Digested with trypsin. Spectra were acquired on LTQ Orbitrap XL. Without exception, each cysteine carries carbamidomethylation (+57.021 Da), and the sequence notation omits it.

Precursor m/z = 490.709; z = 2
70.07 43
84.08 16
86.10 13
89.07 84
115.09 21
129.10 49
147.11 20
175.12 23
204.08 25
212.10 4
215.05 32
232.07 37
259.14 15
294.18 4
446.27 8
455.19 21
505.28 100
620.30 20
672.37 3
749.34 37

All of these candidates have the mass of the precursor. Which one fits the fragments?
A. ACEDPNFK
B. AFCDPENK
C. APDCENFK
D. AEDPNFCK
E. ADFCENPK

Answer: A (ACEDPNFK).

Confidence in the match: very high
Ions assigned: 505.28 (y(4)), 129.10 (y(1)-18), 70.07 (imm. P), 749.34 (y(6)), 232.07 (b(2)), 204.08 (a(2)), 455.19 (y(7)(2+)), 147.11 (y(1)), 620.30 (y(5)), 84.08 (imm. K-17), 212.10 (int. PN), 294.18 (y(2))